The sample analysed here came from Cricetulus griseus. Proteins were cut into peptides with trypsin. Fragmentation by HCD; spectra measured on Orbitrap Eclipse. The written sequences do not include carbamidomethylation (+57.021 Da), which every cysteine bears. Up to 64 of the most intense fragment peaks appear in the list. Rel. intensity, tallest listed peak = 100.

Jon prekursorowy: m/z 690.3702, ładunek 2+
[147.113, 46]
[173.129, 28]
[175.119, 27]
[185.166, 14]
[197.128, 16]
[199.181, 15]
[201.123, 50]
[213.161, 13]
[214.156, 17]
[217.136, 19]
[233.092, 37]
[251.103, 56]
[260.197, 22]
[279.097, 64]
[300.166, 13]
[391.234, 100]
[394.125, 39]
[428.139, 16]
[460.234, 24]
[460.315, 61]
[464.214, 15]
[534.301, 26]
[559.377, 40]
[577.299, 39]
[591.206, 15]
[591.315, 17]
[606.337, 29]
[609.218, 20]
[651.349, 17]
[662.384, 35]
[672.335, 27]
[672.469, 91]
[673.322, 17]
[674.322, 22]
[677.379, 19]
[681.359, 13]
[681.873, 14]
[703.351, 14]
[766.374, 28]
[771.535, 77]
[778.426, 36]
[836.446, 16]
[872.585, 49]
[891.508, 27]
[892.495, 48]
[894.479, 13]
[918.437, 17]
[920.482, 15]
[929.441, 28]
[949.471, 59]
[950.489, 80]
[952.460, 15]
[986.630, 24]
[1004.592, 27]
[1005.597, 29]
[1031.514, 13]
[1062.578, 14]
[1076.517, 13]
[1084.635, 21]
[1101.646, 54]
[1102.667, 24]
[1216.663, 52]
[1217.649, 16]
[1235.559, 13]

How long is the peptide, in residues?
Number of residues: 12.

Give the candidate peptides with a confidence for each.
YDDNTVLVSLLK (99%)

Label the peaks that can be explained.
y6 672.47, y7 771.54, b2 279.10, y4 460.32, a2 251.10, y10 1101.65, y11 1216.66, y8 872.59, y1 147.11, y5 559.38, b3 394.13, y9 986.63, y2 260.20, y10-NH3 1084.64, b5 609.22, b5-H2O 591.21, precursor-NH3(2+) 681.87, precursor-H2O(2+) 681.36

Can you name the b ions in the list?
b2, b3 and b5.

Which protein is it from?
Ubiquitin-like modifier-activating enzyme ATG7 (LOC100754902, A0A8C2MDS4), residues 240 to 251.